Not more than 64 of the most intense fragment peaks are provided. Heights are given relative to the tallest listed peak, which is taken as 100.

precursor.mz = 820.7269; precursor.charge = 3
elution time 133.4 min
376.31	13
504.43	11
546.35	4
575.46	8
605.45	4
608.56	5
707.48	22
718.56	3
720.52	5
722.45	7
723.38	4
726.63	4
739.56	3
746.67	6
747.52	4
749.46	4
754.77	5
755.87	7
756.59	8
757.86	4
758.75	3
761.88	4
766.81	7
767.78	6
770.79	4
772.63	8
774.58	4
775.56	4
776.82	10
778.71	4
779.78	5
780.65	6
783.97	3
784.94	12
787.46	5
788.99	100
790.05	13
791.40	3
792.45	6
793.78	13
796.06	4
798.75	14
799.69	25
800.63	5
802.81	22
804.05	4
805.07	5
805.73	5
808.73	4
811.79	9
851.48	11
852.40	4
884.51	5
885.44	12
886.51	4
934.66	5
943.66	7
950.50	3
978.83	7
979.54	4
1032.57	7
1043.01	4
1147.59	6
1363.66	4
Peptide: [+229.1629]-DNSPLEFDSEM[+15.9949]VEM[+15.9949]AQK[+229.1629]
Chance of being right: 0.99
Other candidates: none
Modifications: a TMT 6/10/11-plex tag on the N-terminus, oxidation on M11, oxidation on M14 and a TMT 6/10/11-plex tag on K17; Calculated mass: 2459.1602 Da; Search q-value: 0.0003; From protein: BBSome complex member BBS4 (Bbs4, Q8C1Z7); Precursor neutral mass: 2459.159 Da
Marked peaks: [(376.31, "y(1)"), (504.43, "y(2)"), (546.35, "b(3)"), (575.46, "y(3)"), (722.45, "y(4)"), (723.38, "y(4) isotope"), (755.87, "b(11)^2+"), (756.59, "b(5)"), (851.48, "y(5)"), (852.40, "y(5) isotope"), (885.44, "b(6)"), (886.51, "b(6) isotope"), (950.50, "y(6)"), (1032.57, "b(7)"), (1043.01, "b(16)^2+"), (1147.59, "b(8)"), (1363.66, "b(10)")]

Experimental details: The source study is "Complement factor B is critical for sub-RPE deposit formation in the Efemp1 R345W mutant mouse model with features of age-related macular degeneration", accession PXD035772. The sample analysed here came from Mus musculus. Proteolysis was carried out with trypsin. For these measurements the instrument was Orbitrap Fusion Lumos and fragmentation was done by CID. Fragment tolerance: 0.5 m/z.